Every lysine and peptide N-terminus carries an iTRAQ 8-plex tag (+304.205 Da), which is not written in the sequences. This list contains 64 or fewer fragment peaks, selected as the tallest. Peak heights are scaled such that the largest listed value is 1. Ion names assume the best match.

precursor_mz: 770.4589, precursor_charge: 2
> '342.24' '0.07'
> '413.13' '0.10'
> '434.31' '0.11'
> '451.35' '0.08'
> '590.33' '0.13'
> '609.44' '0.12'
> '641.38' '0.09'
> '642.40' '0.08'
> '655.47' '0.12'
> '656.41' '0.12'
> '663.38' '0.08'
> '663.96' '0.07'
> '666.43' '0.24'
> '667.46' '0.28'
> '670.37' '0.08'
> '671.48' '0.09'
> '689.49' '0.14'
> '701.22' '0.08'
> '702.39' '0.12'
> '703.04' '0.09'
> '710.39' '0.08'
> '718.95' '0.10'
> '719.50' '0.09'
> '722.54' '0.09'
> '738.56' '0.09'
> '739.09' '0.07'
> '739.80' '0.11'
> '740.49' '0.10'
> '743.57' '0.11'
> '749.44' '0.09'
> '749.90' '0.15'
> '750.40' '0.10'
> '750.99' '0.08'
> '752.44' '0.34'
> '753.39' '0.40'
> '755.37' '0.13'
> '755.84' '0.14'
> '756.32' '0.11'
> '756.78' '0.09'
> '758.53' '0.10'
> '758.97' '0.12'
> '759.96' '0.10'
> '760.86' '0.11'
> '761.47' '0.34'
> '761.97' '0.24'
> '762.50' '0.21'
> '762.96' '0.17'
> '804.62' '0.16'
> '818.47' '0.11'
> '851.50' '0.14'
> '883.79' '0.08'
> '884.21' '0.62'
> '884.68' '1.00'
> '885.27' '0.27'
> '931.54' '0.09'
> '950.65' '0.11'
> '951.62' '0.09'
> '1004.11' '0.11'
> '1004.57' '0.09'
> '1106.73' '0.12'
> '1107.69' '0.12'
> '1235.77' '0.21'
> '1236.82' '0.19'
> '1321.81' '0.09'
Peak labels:
  761.47 precursor-H2O++
  851.50 y5
  689.49 b4
  590.33 b3
  1106.73 y8
  609.44 y3
  950.65 y6
  434.31 b1
  818.47 b5
  722.54 y4
  671.48 b4-H2O
  931.54 b6
  451.35 y1
Candidates:
1. EGVVEITGK, probability 90%
Precursor mass error: -6.3 ppm
Explained intensity: 17%
Backbone bonds with an ion: 6 of 8
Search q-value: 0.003
Taxon: Rattus norvegicus

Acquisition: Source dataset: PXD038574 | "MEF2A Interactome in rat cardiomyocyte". Sample origin: Rattus norvegicus. Sample details: strain: Sprague Dawley; material: primary neonatal cardiomyocytes; treatment: anti-Flag immunoprecipitation; medium: DMEM/F12 with 10% fetal bovine serum; mixed conditions: 3 Flag-MEF2A transfected and 3 non-transfected control IPs. Proteins were cut into peptides with trypsin. Tandem mass spectra were obtained on Orbitrap Fusion by means of CID fragmentation. Fragments were measured at unit resolution, so match them within 0.5 m/z.